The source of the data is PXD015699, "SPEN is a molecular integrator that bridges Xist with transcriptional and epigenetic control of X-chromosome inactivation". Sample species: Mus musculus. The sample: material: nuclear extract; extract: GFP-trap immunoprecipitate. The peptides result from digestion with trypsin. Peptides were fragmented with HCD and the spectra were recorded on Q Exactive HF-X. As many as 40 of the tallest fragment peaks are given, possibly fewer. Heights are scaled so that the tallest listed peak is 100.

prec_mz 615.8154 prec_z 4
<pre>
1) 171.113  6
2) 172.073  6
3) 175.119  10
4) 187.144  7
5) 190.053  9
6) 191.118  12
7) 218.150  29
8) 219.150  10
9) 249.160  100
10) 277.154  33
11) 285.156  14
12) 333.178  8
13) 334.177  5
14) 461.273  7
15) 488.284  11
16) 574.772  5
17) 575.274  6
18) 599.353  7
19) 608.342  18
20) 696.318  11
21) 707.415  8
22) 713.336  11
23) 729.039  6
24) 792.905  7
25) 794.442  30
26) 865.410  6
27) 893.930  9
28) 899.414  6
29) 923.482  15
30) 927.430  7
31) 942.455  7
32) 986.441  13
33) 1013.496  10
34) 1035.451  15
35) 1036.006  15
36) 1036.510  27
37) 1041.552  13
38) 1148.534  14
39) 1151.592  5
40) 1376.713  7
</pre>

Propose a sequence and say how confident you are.
LYIGNLSDHAGPADLESVFKDAK
Assignment confidence: 99%
Also possible: -

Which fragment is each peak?
| m/z | ion |
|---|---|
| 218.150 | y2 |
| 333.178 | y3 |
| 461.273 | y4 |
| 608.342 | y5 |
| 707.415 | y6 |
| 794.442 | y7 |
| 923.482 | y8 |
| 1151.592 | y10 |
| 1376.713 | y13 |
| 792.905 | y15++ |
| 893.930 | y17++ |
| 1036.006 | y20++ |
| 277.154 | b2 |
| 1013.496 | b9 |
| 249.160 | a2 |
| 171.113 | IG internal |
| 172.073 | GN internal |
| 285.156 | IGN internal |
| 334.177 | YIG internal |
| 1036.510 | y20++ iso1 |